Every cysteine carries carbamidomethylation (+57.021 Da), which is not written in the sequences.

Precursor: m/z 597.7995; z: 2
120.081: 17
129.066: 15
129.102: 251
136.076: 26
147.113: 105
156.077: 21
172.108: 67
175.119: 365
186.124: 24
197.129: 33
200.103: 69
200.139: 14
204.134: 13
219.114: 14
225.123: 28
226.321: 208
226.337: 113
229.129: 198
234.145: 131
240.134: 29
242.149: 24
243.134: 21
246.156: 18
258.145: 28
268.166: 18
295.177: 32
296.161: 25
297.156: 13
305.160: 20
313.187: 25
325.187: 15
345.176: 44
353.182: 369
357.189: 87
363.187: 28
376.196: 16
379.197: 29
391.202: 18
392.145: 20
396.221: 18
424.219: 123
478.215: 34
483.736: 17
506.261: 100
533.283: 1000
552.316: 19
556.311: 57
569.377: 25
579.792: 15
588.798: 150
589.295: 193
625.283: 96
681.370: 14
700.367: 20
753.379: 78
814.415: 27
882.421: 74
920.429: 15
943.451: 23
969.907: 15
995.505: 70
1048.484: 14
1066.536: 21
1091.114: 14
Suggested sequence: QALEKFDESK
Match probability: 90%
Chemical formula: C52H83N13O19; Monoisotopic mass: 1193.5928 Da; Precursor error: -7.0 ppm; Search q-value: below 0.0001; Source protein: Endophilin-A1 (Sh3gl2, O35179); Location: 185-194; Measured neutral mass: 1193.584 Da; Residues the ladder does not order: none
Peak annotations:
129.102  y1-H2O
589.295  p-NH3^2+
588.798  p-H2O^2+
234.145  y2
424.219  b4-H2O
147.113  y1
625.283  y5
753.379  y6
882.421  y7
995.505  y8
200.103  b2
172.108  a2
345.176  y3-H2O
478.215  y4
295.177  b3-H2O
363.187  y3
814.415  b7-H2O
296.161  b3-NH3
313.187  b3
943.451  b8-H2O
1066.536  y9
392.145  int. FDE
700.367  b6-NH3
552.316  b5-H2O
120.081  Imm-F

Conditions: Sample: Rattus norvegicus. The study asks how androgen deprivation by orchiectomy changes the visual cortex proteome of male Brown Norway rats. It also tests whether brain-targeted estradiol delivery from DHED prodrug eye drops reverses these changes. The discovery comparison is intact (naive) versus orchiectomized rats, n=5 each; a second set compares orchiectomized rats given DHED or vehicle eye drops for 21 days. Sample conditions: strain: Brown Norway; material: visual cortex; treatment: orchiectomy. Protein digestion was performed with trypsin. Data were collected on Orbitrap Exploris 480.